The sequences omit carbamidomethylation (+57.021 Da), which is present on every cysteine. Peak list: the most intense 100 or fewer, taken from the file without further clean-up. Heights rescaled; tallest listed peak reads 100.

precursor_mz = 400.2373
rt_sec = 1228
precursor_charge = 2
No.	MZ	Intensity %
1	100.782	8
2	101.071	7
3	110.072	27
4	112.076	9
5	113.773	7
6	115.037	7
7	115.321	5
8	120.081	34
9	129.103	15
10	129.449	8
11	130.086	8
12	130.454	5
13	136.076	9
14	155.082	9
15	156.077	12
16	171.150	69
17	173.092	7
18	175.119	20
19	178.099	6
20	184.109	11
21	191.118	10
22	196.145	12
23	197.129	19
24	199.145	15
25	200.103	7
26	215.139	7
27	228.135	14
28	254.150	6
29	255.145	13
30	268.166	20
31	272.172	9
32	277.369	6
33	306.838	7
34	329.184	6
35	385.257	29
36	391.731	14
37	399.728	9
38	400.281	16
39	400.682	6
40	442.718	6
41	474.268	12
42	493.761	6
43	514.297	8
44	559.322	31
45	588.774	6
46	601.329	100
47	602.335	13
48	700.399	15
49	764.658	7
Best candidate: VVSELPR
Assignment confidence: very high
Runners-up: none
Formula: C35H62N10O11
Calculated monoisotopic mass: 798.4600 Da
Bond coverage: 6 of 6
From protein: Putative lipoprotein LprE (lprE, P9WK49)
Position in protein: 91-97
Taxon: Mycobacterium tuberculosis
Precursor neutral mass: 798.460 Da
Residues the ladder does not order: none
Interpreted peaks:
175.12	y1
272.17	y2
385.26	y3
514.30	y4
601.33	y5
700.40	y6
199.15	b2
255.15	y2-NH3
268.17	b3-H2O
171.15	a2
391.73	precursor-NH3²⁺
602.34	y5 iso1

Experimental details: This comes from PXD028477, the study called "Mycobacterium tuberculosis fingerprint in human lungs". Organisms in this study: Homo sapiens and Mycobacterium tuberculosis H37Rv. Enzymatic digestion was performed using trypsin. Measured on Q Exactive HF-X.